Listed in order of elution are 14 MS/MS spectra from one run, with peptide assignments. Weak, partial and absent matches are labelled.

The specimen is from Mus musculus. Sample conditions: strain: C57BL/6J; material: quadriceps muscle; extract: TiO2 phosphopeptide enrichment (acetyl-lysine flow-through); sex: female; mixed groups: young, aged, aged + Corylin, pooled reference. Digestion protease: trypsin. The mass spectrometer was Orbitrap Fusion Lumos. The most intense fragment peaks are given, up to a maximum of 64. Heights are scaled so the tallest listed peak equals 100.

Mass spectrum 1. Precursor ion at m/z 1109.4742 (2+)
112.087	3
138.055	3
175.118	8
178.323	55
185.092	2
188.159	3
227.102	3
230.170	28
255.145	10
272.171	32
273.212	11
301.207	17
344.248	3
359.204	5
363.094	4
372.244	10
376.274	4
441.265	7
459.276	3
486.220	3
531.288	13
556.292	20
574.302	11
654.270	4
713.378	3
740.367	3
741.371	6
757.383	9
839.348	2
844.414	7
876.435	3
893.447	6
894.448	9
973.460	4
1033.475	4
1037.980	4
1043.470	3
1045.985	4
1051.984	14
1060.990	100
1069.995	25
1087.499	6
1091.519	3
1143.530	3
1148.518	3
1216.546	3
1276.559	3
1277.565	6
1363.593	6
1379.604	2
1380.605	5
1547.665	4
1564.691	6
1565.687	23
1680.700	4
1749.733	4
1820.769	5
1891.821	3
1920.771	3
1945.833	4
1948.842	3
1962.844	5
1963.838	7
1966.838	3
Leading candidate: (tmt)-AASDGQY(ph)ENQ(deam)SPEATSPR 80% / other 20%
Fragment annotation:
112.087 → imm. R-NH3
175.118 → y1
230.170 → tag ion
255.145 → y2-NH3
272.171 → y2
273.212 → a1
301.207 → b1
344.248 → a2
359.204 → y3
372.244 → b2
441.265 → b3-H2O
459.276 → b3
486.220 → int. PEATS
531.288 → y5
556.292 → b4-H2O
574.302 → b4
741.371 → b6-H2O
757.383 → y7
844.414 → y8
973.460 → y9
1087.499 → y10
1216.546 → y11

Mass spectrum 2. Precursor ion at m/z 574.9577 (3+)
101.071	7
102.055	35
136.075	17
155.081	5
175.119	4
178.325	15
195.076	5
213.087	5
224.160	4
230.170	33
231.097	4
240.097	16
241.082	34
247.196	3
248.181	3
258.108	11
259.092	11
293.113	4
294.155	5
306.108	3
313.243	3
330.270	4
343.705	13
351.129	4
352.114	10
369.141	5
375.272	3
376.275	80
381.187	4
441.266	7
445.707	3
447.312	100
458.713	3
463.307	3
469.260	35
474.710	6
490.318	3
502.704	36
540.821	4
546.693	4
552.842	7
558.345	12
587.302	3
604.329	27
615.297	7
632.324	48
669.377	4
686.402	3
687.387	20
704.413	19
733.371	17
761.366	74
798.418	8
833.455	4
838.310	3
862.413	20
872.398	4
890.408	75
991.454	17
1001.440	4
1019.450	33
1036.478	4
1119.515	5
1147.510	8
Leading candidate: (tmt)-E(-h2o)QYEEEQEAK(tmt) 90%
Elemental formula: C69[13C]8H117N15[15N]2O27
Matched intensity: 82%
Fragment annotation:
101.071 → imm. Q
102.055 → imm. E
136.075 → imm. Y
224.160 → y2²⁺
230.170 → tag ion
231.097 → int. EE-CO
240.097 → int. EQ-H2O
241.082 → int. EE-H2O
258.108 → int. EQ
259.092 → int. EE
293.113 → int. YE
343.705 → y4-H2O²⁺
376.275 → y1
441.266 → a2
447.312 → y2
469.260 → b2
558.345 → y3-H2O
604.329 → a3
615.297 → b3-NH3
632.324 → b3
686.402 → y4-H2O
687.387 → y4-NH3
704.413 → y4
733.371 → a4
761.366 → b4
833.455 → y5
862.413 → a5
872.398 → b5-H2O
890.408 → b5
991.454 → a6
1001.440 → b6-H2O
1019.450 → b6
1119.515 → a7
1147.510 → b7

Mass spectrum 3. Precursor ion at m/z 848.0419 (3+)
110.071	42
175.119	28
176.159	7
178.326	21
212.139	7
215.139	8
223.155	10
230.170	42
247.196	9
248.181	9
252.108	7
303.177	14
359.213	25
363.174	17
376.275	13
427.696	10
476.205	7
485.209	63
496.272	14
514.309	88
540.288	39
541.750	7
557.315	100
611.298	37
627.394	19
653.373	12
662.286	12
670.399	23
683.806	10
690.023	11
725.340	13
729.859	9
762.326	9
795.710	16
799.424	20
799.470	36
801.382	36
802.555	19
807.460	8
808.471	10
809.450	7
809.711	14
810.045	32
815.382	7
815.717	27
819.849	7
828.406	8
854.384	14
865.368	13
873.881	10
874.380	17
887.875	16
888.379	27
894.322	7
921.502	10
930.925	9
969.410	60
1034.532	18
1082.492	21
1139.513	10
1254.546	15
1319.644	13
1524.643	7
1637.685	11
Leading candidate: (tmt)-EHDNEDLGDS(ph)AENHLPRQ(deam)R 90%
Elemental formula: C97[13C]4H158N32[15N]O42P
Matched intensity: 56%
Taxon: Mus musculus
Fragment annotation:
110.071 → imm. H
175.119 → y1
230.170 → tag ion
252.108 → int. NH
359.213 → b1
363.174 → b4²⁺
427.696 → b5²⁺
476.205 → b6-H2O²⁺
485.209 → b6²⁺
496.272 → b2
540.288 → y4-NH3
541.750 → b7²⁺
557.315 → y4
611.298 → b3
653.373 → y5-NH3
662.286 → b10-H3PO4²⁺
670.399 → y5
725.340 → b4
762.326 → b12-H3PO4²⁺
807.460 → y6
815.382 → parent-H3PO4³⁺
854.384 → b5
887.875 → b14-H3PO4²⁺
888.379 → b14-H3PO4²⁺ isotope
921.502 → y7
969.410 → b6
1082.492 → b7
1139.513 → b8
1254.546 → b9
1637.685 → b13-H3PO4

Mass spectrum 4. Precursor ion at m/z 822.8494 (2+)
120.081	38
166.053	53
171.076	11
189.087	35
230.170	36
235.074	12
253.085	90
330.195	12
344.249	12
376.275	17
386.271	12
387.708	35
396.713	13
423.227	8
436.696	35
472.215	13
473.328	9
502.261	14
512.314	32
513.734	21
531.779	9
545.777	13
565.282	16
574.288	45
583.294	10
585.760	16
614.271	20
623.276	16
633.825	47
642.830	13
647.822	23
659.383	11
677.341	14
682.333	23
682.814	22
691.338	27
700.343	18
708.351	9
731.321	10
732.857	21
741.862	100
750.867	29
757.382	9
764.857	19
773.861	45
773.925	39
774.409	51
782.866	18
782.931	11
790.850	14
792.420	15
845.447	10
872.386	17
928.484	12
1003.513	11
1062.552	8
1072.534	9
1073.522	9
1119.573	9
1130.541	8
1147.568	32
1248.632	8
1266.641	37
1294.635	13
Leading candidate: (tmt)-RGS(ph)FDATGSGFSM(ox) 99%
Elemental formula: C63[13C]4H103N17[15N]O26PS
Matched intensity: 52%
Taxon: Mus musculus
Cleavage: one end was not made by the enzyme
Fragment annotation:
120.081 → imm. F
166.053 → y1
189.087 → y2-CH4SO
230.170 → tag ion
235.074 → y2-H2O
253.085 → y2
386.271 → b1
423.227 → b6-H3PO4²⁺
472.215 → b6²⁺
502.261 → b8-H3PO4²⁺
512.314 → b3-H3PO4
513.734 → b7-H2O²⁺
545.777 → b9-H3PO4²⁺
574.288 → b10-H3PO4²⁺
585.760 → b9-H2O²⁺
614.271 → b10-H2O²⁺
623.276 → b10²⁺
647.822 → b11-H3PO4²⁺
659.383 → b4-H3PO4
691.338 → b12-H3PO4²⁺
731.321 → b12-H2O²⁺
773.861 → parent-H3PO4²⁺
774.409 → b5-H3PO4
790.850 → parent-CH4SO²⁺
845.447 → b6-H3PO4
872.386 → b5
1003.513 → b8-H3PO4
1147.568 → b10-H3PO4
1294.635 → b11-H3PO4

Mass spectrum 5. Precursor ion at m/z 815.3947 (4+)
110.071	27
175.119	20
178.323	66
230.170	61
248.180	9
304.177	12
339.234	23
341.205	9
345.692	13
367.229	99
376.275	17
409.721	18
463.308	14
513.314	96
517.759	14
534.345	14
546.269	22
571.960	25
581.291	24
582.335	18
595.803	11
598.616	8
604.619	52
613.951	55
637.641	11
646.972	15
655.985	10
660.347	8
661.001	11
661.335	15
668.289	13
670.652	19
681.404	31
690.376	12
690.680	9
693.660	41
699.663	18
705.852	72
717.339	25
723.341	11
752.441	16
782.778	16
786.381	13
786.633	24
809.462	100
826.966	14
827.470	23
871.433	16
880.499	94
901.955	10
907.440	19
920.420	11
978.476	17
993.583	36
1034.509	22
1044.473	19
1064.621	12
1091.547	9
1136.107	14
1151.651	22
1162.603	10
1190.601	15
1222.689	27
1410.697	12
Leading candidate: (tmt)-HPPEQTN(deam)GVHT(ph)PPHVASALAGAVS(ph)PGALR 90%
Elemental formula: C133[13C]4H219N40[15N]O47P2
Matched intensity: 71%
Taxon: Mus musculus
Fragment annotation:
110.071 → imm. H
175.119 → y1
230.170 → tag ion
339.234 → a1
341.205 → y7-H3PO4²⁺
345.692 → b4²⁺
367.229 → b1
409.721 → b5²⁺
513.314 → y5
517.759 → b7²⁺
546.269 → b8²⁺
582.335 → y6-H3PO4
595.803 → b9²⁺
613.951 → b14³⁺
646.972 → b15³⁺
668.289 → int. PPEQTN(deam)
670.652 → b16³⁺
681.404 → y7-H3PO4
690.376 → b4
699.663 → b17³⁺
705.852 → b11-H3PO4²⁺
723.341 → b18³⁺
752.441 → y8-H3PO4
809.462 → y9-H3PO4
826.966 → y18-H3PO4²⁺
827.470 → y18-H3PO4²⁺ isotope
871.433 → b14-H3PO4²⁺
880.499 → y10-H3PO4
907.440 → y9
920.420 → b14²⁺
978.476 → y10
993.583 → y11-H3PO4
1034.509 → b7
1064.621 → y12-H3PO4
1151.651 → y13-H3PO4
1162.603 → y12
1190.601 → b9
1222.689 → y14-H3PO4
1410.697 → b11-H3PO4

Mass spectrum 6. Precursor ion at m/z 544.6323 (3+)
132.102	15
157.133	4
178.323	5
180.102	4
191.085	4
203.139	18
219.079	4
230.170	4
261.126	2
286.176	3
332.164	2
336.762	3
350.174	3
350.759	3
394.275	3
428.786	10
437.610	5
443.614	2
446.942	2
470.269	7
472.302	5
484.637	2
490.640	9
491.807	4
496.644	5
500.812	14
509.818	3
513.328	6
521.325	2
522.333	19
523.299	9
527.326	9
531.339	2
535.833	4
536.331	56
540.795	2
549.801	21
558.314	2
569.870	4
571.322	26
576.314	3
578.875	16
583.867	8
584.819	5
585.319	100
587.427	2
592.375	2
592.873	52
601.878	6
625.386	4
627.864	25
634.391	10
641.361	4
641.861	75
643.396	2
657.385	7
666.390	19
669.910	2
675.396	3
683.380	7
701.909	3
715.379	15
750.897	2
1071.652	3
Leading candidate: (tmt)-K(tmt)ISS(ph)SGALM(ox)AL 85% / (tmt)-K(tmt)IS(ph)SSGALM(ox)AL 10%
Positional isomers that this scan does not fully resolve.
Elemental formula: C62[13C]8H125N14[15N]2O23PS
Matched intensity: 66%
Taxon: Mus musculus
Cleavage: one end was not made by the enzyme
Fragment annotation under the best match:
132.102 → y1
191.085 → int. M(ox)A-CO
203.139 → y2
219.079 → int. M(ox)A
230.170 → tag ion
261.126 → int. LM(ox)
286.176 → y3-CH4SO
332.164 → y3-H2O
350.174 → y3
350.759 → b2²⁺
394.275 → b3²⁺
428.786 → b4-H3PO4²⁺
472.302 → b5-H3PO4²⁺
500.812 → b6-H3PO4²⁺
523.299 → parent-CH4SO³⁺
536.331 → b7-H3PO4²⁺
540.795 → b6-H2O²⁺
549.801 → b6²⁺
576.314 → b7-H2O²⁺
585.319 → b7²⁺
587.427 → b1
592.873 → b8-H3PO4²⁺
641.861 → b8²⁺
666.390 → b9-H3PO4²⁺
701.909 → b10-H3PO4²⁺
715.379 → b9²⁺
750.897 → b10²⁺
1071.652 → b7-H3PO4

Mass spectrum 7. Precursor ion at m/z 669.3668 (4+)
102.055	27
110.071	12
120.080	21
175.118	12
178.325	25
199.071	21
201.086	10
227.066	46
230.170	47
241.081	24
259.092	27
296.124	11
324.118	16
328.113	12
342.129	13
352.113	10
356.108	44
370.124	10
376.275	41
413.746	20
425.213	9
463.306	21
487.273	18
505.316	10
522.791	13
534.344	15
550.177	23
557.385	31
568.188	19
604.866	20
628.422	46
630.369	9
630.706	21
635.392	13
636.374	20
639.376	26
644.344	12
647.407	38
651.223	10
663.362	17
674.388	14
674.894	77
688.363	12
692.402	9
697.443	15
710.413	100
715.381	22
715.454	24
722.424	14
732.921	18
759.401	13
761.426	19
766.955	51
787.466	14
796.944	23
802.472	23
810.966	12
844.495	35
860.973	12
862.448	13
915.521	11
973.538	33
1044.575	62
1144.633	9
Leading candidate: (tmt)-TLLASEEAIAAS(ph)K(tmt)Q(deam)STASK(tmt) 90%
Elemental formula: C104[13C]12H200N24[15N]3O41P
Matched intensity: 55%
Taxon: Mus musculus
Fragment annotation:
102.055 → imm. E
201.086 → int. EA
230.170 → tag ion
241.081 → int. EE-H2O
259.092 → int. EE
376.275 → y1
463.306 → y2
534.344 → y3
557.385 → b3
604.866 → y7²⁺
628.422 → b4
635.392 → y4
639.376 → y8-H3PO4²⁺
674.894 → y9-H3PO4²⁺
688.363 → y8²⁺
697.443 → b5-H2O
710.413 → y10-H3PO4²⁺
715.454 → b5
722.424 → y5
759.401 → y10²⁺
766.955 → y11-H3PO4²⁺
802.472 → y12-H3PO4²⁺
844.495 → b6
973.538 → b7
1044.575 → b8

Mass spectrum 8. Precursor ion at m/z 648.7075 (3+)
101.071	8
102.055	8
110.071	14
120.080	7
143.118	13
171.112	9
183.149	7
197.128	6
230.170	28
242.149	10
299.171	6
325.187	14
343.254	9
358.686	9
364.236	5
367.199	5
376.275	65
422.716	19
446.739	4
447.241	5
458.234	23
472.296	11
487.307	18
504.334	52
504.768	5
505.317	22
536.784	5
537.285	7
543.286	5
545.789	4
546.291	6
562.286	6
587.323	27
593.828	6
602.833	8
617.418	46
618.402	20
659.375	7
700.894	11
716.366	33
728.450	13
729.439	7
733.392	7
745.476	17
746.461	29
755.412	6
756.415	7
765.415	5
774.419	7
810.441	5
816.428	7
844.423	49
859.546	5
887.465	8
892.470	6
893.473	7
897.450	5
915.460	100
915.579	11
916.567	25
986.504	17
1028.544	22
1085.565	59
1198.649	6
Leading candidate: (tmt)-IEDEQAIGIQLQ(deam)K(tmt) 50% / (tmt)-IEDEQAIGIQ(deam)LQK(tmt) 40% / (tmt)-IEDEQAIGIQLQK(tmt) picked at isotope +1 10%
Taxon: Mus musculus
Fragment annotation under the best match:
101.071 → imm. Q
102.055 → imm. E
143.118 → int. IG-CO
171.112 → int. IG
230.170 → tag ion
242.149 → int. IQ
299.171 → int. GIQ
343.254 → b1
376.275 → y1
472.296 → b2
487.307 → y2-H2O
505.317 → y2
587.323 → b3
618.402 → y3
716.366 → b4
728.450 → y4-H2O
729.439 → y4-NH3
746.461 → y4
816.428 → a5
844.423 → b5
859.546 → y5
887.465 → a6
897.450 → b6-H2O
915.460 → b6
916.567 → y6
1028.544 → b7
1085.565 → b8
1198.649 → b9

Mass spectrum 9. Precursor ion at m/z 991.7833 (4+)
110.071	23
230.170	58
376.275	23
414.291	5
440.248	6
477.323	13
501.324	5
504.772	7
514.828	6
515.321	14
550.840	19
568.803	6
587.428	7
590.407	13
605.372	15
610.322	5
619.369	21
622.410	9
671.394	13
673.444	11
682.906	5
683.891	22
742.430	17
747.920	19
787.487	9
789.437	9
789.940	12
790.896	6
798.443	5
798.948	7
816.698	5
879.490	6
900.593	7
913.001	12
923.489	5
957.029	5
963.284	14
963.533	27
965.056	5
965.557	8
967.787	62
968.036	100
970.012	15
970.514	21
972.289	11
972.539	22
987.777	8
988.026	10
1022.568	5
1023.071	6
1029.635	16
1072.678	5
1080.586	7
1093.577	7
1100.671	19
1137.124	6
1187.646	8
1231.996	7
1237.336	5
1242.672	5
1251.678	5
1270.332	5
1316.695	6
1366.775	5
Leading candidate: (tmt)-K(tmt)ALQ(deam)EAHQQT(ph)LDDLQAEEDK(tmt)VNTLTK(tmt) 75% / (tmt)-K(tmt)ALQEAHQQTLDDLQAEEDK(tmt)VNT(ph)LTK(tmt) picked at isotope +1 10%
Fragment annotation under the best match:
110.071 → imm. H
230.170 → tag ion
376.275 → y1
477.323 → y2
515.321 → b5²⁺
550.840 → b6²⁺
587.428 → b1
590.407 → y3
619.369 → b7²⁺
622.410 → y7-H2O²⁺
673.444 → y4-H2O
787.487 → y5-H2O
900.593 → b4
965.056 → y13-H2O²⁺
965.557 → y13-NH3²⁺
1022.568 → y14-H2O²⁺
1023.071 → y14-NH3²⁺
1029.635 → b5
1072.678 → a6
1100.671 → b6
1137.124 → y16-NH3²⁺

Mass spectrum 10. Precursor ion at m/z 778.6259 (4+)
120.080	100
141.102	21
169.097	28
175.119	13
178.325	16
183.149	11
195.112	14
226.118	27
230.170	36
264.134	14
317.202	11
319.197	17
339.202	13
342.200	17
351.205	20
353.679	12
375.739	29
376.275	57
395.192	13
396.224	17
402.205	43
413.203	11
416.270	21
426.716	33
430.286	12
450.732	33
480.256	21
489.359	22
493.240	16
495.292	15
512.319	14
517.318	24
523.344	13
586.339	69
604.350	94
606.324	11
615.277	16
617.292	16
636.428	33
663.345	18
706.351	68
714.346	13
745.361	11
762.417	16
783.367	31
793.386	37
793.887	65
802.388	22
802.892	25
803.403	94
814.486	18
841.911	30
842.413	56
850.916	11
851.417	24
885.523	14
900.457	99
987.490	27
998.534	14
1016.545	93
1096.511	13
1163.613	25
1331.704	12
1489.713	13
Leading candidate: (tmt)-SVTSPISDFPAPPPY(ph)SAVSPPPEAFSR picked at isotope +2 50% / (tmt)-SVTSPISDFPAPPPYS(ph)AVSPPPEAFSR picked at isotope +2 35% / other 15%
Positional isomers that this scan does not fully resolve.
Taxon: Mus musculus
Fragment annotation under the best match:
120.080 → imm. F
141.102 → int. PA-CO
169.097 → int. PA
175.119 → y1
195.112 → int. PP
230.170 → tag ion
317.202 → b1
353.679 → y6²⁺
395.192 → int. PPEA
402.205 → y7²⁺
413.203 → int. PISD
416.270 → b2
450.732 → y8²⁺
480.256 → y4
517.318 → b3
586.339 → b4-H2O
604.350 → b4
706.351 → y6
803.403 → y7
814.486 → b6
900.457 → y8
987.490 → y9
998.534 → b8-H2O
1016.545 → b8
1163.613 → b9
1331.704 → b11

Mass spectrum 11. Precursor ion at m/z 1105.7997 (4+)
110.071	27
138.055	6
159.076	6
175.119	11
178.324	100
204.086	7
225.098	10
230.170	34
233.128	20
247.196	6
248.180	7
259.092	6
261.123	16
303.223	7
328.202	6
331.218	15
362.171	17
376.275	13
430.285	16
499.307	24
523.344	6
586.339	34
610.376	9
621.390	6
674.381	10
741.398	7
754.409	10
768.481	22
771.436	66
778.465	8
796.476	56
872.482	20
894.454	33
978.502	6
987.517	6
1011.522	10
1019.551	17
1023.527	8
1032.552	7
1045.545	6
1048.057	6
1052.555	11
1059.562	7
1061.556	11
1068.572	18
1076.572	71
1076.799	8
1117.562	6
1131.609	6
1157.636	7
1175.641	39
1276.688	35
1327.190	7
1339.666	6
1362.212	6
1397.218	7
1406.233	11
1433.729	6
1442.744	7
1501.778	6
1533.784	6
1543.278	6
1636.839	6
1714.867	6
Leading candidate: (tmt)-TVS(ph)SPIPYTPS(ph)PSSSRPISPGLSYASHTVGFTPPTSLTR picked at isotope +1 40% / (tmt)-TVSS(ph)PIPYTPS(ph)PSSSRPISPGLSYASHTVGFTPPTSLTR picked at isotope +1 35% / (tmt)-TVS(ph)SPIPYTPSPS(ph)SSRPISPGLSYASHTVGFTPPTSLTR picked at isotope +1 5% / (tmt)-TVSS(ph)PIPYTPSPS(ph)SSRPISPGLSYASHTVGFTPPTSLTR picked at isotope +1 5%
Positional isomers that this scan does not fully resolve.
Taxon: Mus musculus
Fragment annotation under the best match:
110.071 → imm. H
159.076 → int. AS
175.119 → y1
225.098 → int. SH
230.170 → tag ion
233.128 → int. PY-CO
261.123 → int. PY
303.223 → a1
331.218 → b1
362.171 → int. PYT
430.285 → b2
499.307 → b3-H3PO4
586.339 → b4-H3PO4
674.381 → y6
754.409 → y7-NH3
771.436 → y7
796.476 → b6-H3PO4
872.482 → y8
894.454 → b6
1019.551 → y9
1076.572 → y10
1157.636 → b9-H3PO4
1175.641 → y11
1276.688 → y12
1533.784 → y30-H3PO4²⁺

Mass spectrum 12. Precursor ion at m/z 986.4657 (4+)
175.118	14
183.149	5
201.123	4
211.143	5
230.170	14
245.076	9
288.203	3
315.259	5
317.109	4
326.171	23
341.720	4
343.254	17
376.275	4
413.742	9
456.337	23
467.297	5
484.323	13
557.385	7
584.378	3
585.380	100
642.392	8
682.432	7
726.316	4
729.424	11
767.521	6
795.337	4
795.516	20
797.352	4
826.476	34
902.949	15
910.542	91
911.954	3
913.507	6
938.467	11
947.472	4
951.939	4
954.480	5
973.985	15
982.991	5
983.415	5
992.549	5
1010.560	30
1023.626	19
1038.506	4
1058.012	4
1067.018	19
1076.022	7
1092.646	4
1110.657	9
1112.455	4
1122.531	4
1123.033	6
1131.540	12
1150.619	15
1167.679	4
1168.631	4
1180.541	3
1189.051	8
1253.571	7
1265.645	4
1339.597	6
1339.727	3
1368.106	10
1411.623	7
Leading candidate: (tmt)-LLEPLDLSGGDEDEGEAAGGPRGDN(deam)AS(ph)PSPSGTPLVR 90%
Elemental formula: C159[13C]4H262N44[15N]O66P
Matched intensity: 88%
Fragment annotation:
175.118 → y1
183.149 → int. PL-CO
201.123 → int. LS
211.143 → int. PL
230.170 → tag ion
245.076 → int. DE
315.259 → a1
317.109 → int. SGGD
326.171 → int. PLD
343.254 → b1
413.742 → y8²⁺
456.337 → b2
467.297 → y4-NH3
484.323 → y4
557.385 → a3
585.380 → b3
642.392 → y6
682.432 → b4
729.424 → y7
767.521 → a5
795.516 → b5
826.476 → y8
902.949 → y19-H3PO4²⁺
910.542 → b6
913.507 → y9
938.467 → y20-H3PO4²⁺
951.939 → y19²⁺
973.985 → y21-H3PO4²⁺
992.549 → y10-H2O
1010.560 → y10
1023.626 → b7
1038.506 → y22-H3PO4²⁺
1067.018 → y23-H3PO4²⁺
1092.646 → b8-H2O
1110.657 → b8
1131.540 → y24-H3PO4²⁺
1150.619 → y12-H3PO4
1167.679 → b9
1189.051 → y25-H3PO4²⁺
1253.571 → y26-H3PO4²⁺
1265.645 → y13-H3PO4
1339.727 → b11
1368.106 → y29-H3PO4²⁺
1411.623 → y30-H3PO4²⁺

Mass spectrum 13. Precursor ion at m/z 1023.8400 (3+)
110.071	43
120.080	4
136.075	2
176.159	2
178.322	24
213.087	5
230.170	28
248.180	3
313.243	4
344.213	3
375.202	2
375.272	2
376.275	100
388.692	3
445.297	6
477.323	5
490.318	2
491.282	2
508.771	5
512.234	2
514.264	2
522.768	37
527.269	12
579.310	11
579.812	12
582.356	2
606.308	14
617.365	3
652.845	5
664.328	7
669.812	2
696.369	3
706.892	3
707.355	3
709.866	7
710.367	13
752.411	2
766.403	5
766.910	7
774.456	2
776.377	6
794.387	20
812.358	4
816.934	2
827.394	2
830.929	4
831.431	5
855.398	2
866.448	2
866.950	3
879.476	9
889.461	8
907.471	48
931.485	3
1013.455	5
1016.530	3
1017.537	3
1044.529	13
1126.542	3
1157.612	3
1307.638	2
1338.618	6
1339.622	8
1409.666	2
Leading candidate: (tmt)-NFDTSLHIFNLEAPDIGEYHC(triox)K(tmt) 90%
Elemental formula: C131[13C]8H207N31[15N]2O43S
Matched intensity: 82%
Taxon: Mus musculus
Fragment annotation:
110.071 → imm. H
120.080 → imm. F
136.075 → imm. Y
213.087 → int. PD
230.170 → tag ion
344.213 → b1
375.202 → int. IFN
376.275 → y1
491.282 → b2
512.234 → int. PDIGE
522.768 → b7²⁺
527.269 → y2
579.310 → b8²⁺
579.812 → b8²⁺ isotope
606.308 → b3
652.845 → b9²⁺
664.328 → y3
669.812 → y9²⁺
707.355 → b4
709.866 → b10²⁺
766.403 → b11²⁺
766.910 → b11²⁺ isotope
776.377 → b5-H2O
794.387 → b5
827.394 → y4
830.929 → b12²⁺
831.431 → b12²⁺ isotope
866.448 → b13²⁺
866.950 → b13²⁺ isotope
879.476 → a6
889.461 → b6-H2O
907.471 → b6
1013.455 → y6
1016.530 → a7
1017.537 → a7 isotope
1044.529 → b7
1126.542 → y7
1157.612 → b8
1338.618 → y9
1339.622 → y9 isotope
1409.666 → y10

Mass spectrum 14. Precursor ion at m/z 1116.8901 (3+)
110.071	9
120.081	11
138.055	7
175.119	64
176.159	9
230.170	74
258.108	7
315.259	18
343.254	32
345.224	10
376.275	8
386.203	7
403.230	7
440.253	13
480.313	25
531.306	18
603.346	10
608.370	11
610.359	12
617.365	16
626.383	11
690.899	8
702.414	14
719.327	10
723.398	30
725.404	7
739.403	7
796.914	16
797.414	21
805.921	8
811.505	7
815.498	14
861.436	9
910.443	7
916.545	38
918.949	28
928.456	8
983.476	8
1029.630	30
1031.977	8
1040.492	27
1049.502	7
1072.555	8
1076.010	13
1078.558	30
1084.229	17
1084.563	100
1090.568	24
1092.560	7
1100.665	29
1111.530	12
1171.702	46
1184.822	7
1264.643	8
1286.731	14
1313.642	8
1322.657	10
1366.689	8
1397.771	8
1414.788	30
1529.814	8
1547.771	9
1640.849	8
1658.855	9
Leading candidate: (tmt)-IHQN(deam)RLSSVT(ph)EDEDQDAALTIVTVLDR 90%
Elemental formula: C135[13C]4H232N38[15N]O54P
Matched intensity: 67%
Taxon: Mus musculus
Fragment annotation:
110.071 → imm. H
175.119 → y1
230.170 → tag ion
258.108 → int. DAA
315.259 → a1
343.254 → b1
386.203 → y3-NH3
403.230 → y3
440.253 → b5²⁺
480.313 → b2
531.306 → b7-H2O²⁺
603.346 → y5
608.370 → b3
702.414 → y6
723.398 → b4
739.403 → b11-H3PO4²⁺
796.914 → b12-H3PO4²⁺
797.414 → b12-H3PO4²⁺ isotope
815.498 → y7
861.436 → b13-H3PO4²⁺
916.545 → y8
918.949 → b14-H3PO4²⁺
1029.630 → y9
1040.492 → b16-H3PO4²⁺
1076.010 → b17-H3PO4²⁺
1084.229 → parent-H3PO4³⁺
1100.665 → y10
1111.530 → b18-H3PO4²⁺
1171.702 → y11
1264.643 → y23-H3PO4²⁺
1286.731 → y12
1313.642 → y23²⁺
1397.771 → y13-NH3
1414.788 → y13
1529.814 → y14
1640.849 → y15-H2O
1658.855 → y15